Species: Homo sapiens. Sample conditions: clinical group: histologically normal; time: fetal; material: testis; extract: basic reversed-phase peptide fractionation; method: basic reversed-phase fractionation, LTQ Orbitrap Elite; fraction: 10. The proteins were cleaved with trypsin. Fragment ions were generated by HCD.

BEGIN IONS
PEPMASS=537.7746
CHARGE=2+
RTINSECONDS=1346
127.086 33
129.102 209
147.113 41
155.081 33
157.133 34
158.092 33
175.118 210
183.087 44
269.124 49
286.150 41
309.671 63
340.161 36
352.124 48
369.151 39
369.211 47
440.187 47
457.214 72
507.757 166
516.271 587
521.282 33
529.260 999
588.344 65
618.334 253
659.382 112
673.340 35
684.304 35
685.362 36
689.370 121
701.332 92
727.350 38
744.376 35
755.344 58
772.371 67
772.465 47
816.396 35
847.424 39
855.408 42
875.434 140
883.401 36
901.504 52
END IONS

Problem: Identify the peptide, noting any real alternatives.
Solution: [+43.0058]-RGEAPFAQR
How sure: secure, 99%

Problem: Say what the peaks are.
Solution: 175.118 (y_1); 521.282 (y_4); 618.334 (y_5); 309.671 (y_5++); 689.370 (y_6); 875.434 (y_8); 457.214 (b_4); 701.332 (b_6); 772.371 (b_7); 158.092 (y_1-NH3); 286.150 (y_2-NH3); 369.151 (b_3-NH3); 440.187 (b_4-NH3); 269.124 (b_5-NH3++); 684.304 (b_6-NH3); 755.344 (b_7-NH3); 883.401 (b_8-NH3); 673.340 (a_6); 744.376 (a_7); 529.260 (prec-NH3++)

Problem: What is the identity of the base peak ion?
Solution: That peak, m/z 529.260, is prec-NH3++: the whole peptide after loss of ammonia.

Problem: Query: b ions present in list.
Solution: b4, b6 and b7.

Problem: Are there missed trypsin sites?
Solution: No cut occurred after R1, so the count is 1.

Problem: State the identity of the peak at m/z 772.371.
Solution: The ion b_7 accounts for m/z 772.371: the first 7 residues (RGEAPFA), charge 1+.